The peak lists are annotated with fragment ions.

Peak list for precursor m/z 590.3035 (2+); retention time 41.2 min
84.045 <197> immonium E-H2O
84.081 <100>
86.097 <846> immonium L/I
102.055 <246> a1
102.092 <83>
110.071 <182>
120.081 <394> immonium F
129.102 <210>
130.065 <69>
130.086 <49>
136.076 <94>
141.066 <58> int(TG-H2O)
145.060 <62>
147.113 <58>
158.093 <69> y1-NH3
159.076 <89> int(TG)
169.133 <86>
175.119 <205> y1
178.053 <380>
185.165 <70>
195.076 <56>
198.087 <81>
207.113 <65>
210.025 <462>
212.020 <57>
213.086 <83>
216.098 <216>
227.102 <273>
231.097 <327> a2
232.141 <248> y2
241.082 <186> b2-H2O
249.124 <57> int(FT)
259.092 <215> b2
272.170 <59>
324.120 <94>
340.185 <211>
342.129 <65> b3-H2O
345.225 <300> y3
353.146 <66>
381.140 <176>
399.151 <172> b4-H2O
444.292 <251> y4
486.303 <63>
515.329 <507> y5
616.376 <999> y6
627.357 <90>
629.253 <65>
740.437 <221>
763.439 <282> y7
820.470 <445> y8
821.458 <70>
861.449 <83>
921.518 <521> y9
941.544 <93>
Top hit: EETGFTAVLGR
Confidence in the match: 99%
Other possibilities: none
PTMs: none
Theoretical neutral mass: 1178.5932 Da
Precursor mass error: -0.6 ppm
Share of listed intensity explained: 62%
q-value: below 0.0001
Source protein: NUDIX hydrolase (RAM_08770, A0A9R0U737)
Residues: 56-66
Organism: Amycolatopsis mediterranei
Neutral mass: 1178.592 Da
Residues whose order the peaks leave open: none

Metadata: Source species: Amycolatopsis mediterranei S699. Sample details: material: cells. The peptides result from digestion with trypsin. Spectra from Q Exactive.